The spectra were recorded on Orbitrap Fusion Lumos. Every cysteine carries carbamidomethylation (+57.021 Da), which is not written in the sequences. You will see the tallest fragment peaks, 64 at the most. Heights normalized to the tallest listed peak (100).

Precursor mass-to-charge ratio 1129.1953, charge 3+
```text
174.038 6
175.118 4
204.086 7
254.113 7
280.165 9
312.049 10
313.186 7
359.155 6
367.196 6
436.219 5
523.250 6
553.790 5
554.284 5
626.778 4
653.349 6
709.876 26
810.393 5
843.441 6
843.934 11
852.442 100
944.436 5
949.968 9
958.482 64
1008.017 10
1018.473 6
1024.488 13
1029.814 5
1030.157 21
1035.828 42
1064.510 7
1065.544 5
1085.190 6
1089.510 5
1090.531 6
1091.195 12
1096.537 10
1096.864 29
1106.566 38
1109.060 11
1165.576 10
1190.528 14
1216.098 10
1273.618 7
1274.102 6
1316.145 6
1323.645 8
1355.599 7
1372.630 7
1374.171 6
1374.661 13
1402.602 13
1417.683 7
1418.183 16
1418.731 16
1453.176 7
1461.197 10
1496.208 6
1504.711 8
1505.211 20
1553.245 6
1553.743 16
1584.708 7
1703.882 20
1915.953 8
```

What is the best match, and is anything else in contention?
S[Phospho]LPSSSTTNTNSNVPDPSTPSKPNLEVNHQR 90%; SLPS[Phospho]SSTTNTNSNVPDPSTPSKPNLEVNHQR 10%
The peaks do not settle the modification site.

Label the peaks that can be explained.
175.118 -> y1; 280.165 -> b3-98; 313.186 -> int(PSK); 359.155 -> int(PSSS); 367.196 -> b4-98; 553.790 -> y9(2+); 554.284 -> y4; 653.349 -> y5; 709.876 -> y12(2+); 843.441 -> y15-18(2+); 843.934 -> y15-17(2+); 852.442 -> y15(2+); 949.968 -> y17-17(2+); 958.482 -> y17(2+); 1008.017 -> y18(2+); 1035.828 -> y29(3+); 1096.537 -> p-98(3+); 1096.864 -> p-98(3+) iso1; 1106.566 -> y9; 1165.576 -> y21(2+); 1216.098 -> y22(2+); 1323.645 -> y24(2+); 1372.630 -> b14-98; 1374.171 -> y25(2+); 1374.661 -> y25(2+) iso1; 1417.683 -> y26(2+); 1418.183 -> y26(2+) iso1; 1461.197 -> y27(2+); 1496.208 -> y28-17(2+); 1504.711 -> y28(2+); 1505.211 -> y28(2+) iso1; 1553.245 -> y29(2+); 1553.743 -> y29(2+) iso1; 1584.708 -> b16-98; 1703.882 -> y15; 1915.953 -> y17